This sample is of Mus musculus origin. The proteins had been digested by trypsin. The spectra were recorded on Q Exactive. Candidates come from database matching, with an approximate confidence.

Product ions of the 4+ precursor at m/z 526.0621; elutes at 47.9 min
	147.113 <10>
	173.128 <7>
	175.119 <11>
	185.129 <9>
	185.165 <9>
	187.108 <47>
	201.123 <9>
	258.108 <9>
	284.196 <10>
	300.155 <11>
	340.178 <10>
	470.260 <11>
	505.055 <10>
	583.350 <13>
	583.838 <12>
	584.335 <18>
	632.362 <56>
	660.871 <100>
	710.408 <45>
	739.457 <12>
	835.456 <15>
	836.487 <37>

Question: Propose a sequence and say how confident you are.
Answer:
1. VLADALVVGPSSRPPPGLSLR (99%)

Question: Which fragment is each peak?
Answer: 660.871: y13++, 632.362: y12++, 710.408: y14++, 836.487: y8, 583.350: b6, 739.457: y7, 583.838: y11++, 300.155: int LAD, 470.260: b5, 175.119: y1, 284.196: b3, 185.129: int LA, 201.123: int LS, 185.165: a2, 258.108: int ADA, 173.128: int LS-CO

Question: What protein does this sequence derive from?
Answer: Prostaglandin F2 receptor negative regulator (Ptgfrn, Q9WV91), residues 140 to 160.

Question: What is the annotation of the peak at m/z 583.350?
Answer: That's b6 at m/z 583.350, in other words the first 6 residues (VLADAL), charge 1+.

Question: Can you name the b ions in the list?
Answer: b3, b5 and b6.

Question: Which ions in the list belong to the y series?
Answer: y1, y7, y8, y11, y12, y13 and y14.